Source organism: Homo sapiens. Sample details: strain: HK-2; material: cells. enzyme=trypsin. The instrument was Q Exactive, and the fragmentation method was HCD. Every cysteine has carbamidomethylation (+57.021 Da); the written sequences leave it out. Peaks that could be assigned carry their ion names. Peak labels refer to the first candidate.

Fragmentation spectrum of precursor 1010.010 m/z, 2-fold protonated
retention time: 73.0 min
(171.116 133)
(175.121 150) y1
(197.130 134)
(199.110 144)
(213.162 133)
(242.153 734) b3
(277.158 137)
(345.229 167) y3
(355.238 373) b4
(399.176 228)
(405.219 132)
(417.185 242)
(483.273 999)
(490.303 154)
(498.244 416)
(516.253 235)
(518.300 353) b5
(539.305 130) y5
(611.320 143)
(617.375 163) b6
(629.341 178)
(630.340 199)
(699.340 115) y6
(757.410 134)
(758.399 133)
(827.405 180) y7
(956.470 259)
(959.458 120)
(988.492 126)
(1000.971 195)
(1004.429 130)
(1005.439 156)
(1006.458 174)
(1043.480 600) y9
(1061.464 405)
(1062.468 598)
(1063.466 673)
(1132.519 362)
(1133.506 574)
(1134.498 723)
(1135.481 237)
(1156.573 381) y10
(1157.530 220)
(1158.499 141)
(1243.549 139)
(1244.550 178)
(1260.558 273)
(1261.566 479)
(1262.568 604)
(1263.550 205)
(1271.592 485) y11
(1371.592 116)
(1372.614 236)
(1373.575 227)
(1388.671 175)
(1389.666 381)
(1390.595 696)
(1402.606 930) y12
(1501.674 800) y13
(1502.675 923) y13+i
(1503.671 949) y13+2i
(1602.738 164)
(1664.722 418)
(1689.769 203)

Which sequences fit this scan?
AAVLYVMDLSEQCGHGLR (prob. 99%)
Likely also present: TPMSVLQQAGGSMMDGPGPR, 2+, precursor 1008.98. Ions: b2 199.110 | b4 417.185 | y5 483.273 | b5 516.253 | b6 629.341 | y11 1061.464 | y13 1260.558